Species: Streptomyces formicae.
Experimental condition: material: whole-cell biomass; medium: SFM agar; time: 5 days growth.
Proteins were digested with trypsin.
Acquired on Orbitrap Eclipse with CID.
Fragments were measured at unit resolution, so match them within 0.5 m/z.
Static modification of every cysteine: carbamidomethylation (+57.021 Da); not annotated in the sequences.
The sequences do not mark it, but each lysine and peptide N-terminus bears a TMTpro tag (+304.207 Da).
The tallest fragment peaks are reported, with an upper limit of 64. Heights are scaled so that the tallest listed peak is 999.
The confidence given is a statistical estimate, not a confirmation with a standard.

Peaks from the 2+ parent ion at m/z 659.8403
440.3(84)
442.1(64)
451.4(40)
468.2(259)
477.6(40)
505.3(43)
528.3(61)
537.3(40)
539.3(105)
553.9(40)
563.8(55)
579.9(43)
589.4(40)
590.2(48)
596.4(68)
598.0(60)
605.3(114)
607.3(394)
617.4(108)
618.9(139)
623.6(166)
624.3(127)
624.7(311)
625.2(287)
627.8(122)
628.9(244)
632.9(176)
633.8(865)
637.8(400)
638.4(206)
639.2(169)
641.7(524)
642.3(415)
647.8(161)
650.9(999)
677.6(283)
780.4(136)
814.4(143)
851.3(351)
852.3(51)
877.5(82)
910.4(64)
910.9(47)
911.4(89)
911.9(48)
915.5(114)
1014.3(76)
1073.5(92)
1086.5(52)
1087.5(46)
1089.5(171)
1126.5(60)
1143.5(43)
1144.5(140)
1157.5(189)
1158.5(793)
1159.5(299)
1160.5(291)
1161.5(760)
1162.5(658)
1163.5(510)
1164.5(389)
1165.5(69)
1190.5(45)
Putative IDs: {"YASGMTGTAR": "high"}
Calculated monoisotopic mass: 1317.6672 Da; Error: -0.9 ppm; Matched intensity: 20%; Bond coverage: 6 of 9; Protein's organism: Streptomyces formicae; Measured neutral mass: 1317.666 Da
Matched peaks: prec-18(2+) (650.9); y_9 (851.3); b_1 (468.2); b_5 (814.4); b_9 (1144.5); y_8 (780.4); b_6 (915.5); b_2 (539.3); b_8 (1073.5); a_1 (440.3); b_9-18 (1126.5); y_9 13C (852.3); y_5 (505.3)